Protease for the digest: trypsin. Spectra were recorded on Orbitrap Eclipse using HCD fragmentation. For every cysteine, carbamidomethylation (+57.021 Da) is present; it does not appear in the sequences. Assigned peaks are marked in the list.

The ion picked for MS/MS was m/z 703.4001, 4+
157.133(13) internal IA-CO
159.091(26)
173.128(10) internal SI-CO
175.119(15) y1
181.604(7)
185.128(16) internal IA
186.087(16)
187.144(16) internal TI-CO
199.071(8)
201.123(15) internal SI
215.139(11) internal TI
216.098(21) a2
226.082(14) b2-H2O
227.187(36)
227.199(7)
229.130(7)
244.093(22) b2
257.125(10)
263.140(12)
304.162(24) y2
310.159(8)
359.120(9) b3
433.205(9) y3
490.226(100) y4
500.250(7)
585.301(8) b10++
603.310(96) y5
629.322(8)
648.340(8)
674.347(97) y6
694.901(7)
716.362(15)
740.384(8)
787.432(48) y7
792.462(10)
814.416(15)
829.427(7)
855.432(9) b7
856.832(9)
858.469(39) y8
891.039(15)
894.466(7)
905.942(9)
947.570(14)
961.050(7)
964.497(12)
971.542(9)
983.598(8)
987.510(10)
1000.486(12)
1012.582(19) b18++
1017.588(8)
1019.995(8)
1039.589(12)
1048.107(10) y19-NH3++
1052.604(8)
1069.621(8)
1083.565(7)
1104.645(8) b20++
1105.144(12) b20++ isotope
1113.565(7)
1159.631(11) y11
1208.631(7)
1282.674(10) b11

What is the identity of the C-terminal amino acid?
The residue is arginine (R).

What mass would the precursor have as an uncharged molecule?
Result 2809.571 Da; calc: (m/z − 1.00728) × 4.

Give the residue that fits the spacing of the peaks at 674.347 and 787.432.
A residue mass of 113.084, that of leucine or isoleucine (L/I), matches the observed gap of 113.085.

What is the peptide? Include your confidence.
NEDVQLRLNSIKKLSTIALALGEER - 99%

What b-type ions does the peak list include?
b2, b3, b7, b10, b11, b18 and b20.